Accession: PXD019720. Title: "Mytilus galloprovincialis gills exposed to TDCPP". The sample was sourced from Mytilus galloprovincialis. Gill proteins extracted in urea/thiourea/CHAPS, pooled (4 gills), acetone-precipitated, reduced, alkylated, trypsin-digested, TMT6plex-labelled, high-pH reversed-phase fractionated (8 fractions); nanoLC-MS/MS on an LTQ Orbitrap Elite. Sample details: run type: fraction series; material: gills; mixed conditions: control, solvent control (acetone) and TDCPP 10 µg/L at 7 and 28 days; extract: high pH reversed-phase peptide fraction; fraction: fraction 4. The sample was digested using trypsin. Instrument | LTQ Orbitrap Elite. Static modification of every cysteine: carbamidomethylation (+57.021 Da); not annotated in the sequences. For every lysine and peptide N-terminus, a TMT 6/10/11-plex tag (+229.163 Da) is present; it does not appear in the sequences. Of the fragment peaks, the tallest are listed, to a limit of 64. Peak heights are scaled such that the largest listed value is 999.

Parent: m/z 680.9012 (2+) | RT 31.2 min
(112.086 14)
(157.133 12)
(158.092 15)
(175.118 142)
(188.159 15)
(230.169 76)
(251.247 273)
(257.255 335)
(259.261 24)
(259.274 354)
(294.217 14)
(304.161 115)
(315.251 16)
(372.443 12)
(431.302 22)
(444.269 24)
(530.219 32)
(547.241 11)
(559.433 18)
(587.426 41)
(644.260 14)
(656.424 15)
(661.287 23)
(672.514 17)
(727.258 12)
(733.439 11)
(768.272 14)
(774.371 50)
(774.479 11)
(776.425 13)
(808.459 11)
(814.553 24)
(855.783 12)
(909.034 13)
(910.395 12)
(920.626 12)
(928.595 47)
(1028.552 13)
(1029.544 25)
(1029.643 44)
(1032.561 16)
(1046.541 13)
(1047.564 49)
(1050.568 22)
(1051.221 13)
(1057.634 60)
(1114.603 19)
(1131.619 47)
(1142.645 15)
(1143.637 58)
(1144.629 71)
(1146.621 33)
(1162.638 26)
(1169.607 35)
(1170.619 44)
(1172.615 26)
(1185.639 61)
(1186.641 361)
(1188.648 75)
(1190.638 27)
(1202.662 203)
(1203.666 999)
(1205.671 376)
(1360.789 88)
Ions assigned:
  175.118 y1
  304.161 y2
  547.241 y4
  661.287 y5
  774.371 y6
  587.426 b1
  814.553 b3
  928.595 b4
  1057.634 b5
  158.092 y1-17
  530.219 y4-17
  644.260 y5-17
  559.433 a1
  672.514 a2
  1029.643 a5
  1360.789 prec
  112.086 imm(R-17)
  230.169 intact tag
Putative peptide: KLNNEER [90%]
PTMs: only the fixed ones; Elemental formula: C52[13C]8H103N15[15N]2O18; Theoretical neutral mass: 1359.7876 Da; Precursor error: +0.2 ppm; Cleavages seen: 6 of 6; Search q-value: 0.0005; Species: Mytilus galloprovincialis; Measured neutral mass: 1359.788 Da